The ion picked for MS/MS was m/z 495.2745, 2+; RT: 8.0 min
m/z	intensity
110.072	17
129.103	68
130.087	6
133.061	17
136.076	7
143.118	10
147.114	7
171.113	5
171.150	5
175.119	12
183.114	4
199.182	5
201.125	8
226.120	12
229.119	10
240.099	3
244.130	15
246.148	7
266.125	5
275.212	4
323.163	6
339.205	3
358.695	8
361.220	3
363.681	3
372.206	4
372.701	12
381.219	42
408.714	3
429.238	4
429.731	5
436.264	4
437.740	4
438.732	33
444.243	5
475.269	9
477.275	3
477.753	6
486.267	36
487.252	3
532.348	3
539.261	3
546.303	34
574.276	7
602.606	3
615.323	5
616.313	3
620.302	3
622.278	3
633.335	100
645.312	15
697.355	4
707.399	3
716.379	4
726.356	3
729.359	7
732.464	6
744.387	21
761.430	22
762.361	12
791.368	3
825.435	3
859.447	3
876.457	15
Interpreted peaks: [(175.119, "y1"), (361.220, "y3"), (475.269, "y4"), (546.303, "y5"), (633.335, "y6"), (761.430, "y7"), (381.219, "y7²⁺"), (876.457, "y8"), (438.732, "y8²⁺"), (229.119, "b2"), (444.243, "b4"), (615.323, "y6-H2O"), (616.313, "y6-NH3"), (372.701, "y7-NH3²⁺"), (429.731, "y8-H2O²⁺"), (339.205, "b3-H2O"), (201.125, "a2"), (486.267, "parent-H2O²⁺"), (244.130, "internal DK")]
Peptide candidates:
1) LDKSANSVR: confident, 99%
Modifications: none
Calculated mass: 988.5302 Da
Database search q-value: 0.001
Protein: Malate dehydrogenase (mdh, A0A1M6BJ77)
Location: 293-301
Precursor neutral mass: 988.534 Da
Termini: one end was not made by the enzyme

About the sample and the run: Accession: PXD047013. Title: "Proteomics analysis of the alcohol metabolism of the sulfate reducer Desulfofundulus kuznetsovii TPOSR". The sample was obtained from Desulfofundulus sp. TPOSR. The sample: strain: TPOSR (DSM 110707); genome: GCF_011393055.1; material: cells; treatment: methanol (20 mM) as electron donor; time: mid-exponential phase. Protease used: trypsin. Peptides were fragmented with HCD and the spectra were recorded on Orbitrap Exploris 480.